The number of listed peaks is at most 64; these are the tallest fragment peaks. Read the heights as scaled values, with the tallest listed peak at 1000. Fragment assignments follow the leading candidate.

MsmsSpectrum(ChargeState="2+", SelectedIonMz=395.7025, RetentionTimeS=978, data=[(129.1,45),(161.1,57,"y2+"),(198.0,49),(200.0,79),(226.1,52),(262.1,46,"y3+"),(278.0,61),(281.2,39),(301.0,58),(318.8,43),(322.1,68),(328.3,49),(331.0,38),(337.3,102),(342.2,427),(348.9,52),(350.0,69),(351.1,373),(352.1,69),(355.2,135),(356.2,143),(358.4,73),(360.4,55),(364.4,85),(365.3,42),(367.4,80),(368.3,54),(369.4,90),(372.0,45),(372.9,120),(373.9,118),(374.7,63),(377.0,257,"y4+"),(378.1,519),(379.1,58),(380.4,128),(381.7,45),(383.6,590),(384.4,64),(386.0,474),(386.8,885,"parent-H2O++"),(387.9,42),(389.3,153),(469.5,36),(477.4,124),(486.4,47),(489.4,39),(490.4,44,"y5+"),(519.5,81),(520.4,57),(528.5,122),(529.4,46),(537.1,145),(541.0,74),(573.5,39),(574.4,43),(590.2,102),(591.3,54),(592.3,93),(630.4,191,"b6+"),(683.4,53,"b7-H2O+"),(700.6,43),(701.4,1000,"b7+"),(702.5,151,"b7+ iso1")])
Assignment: KGDLDTAA [95%]
Calculated mass: 789.3868 Da
Share of listed intensity explained: 31%
Bonds covered: 5 of 7
Taxon: Homo sapiens
Termini: one end was not made by the enzyme
Residues whose order the peaks leave open: K1-D3

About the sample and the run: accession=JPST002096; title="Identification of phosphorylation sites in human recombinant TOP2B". Sample origin: Homo sapiens. The sample: strain: HEK293 (protein source); material: recombinant deubiquitinated TOP2B protein, gel band; treatment: none (ERK storage buffer); method: nano C18 LC-MS/MS, LTQ-Orbitrap Velos Pro, CID top-10. Digestion was done with trypsin. Frag. method: CID. Fragments were measured at unit resolution, so match them within 0.5 m/z.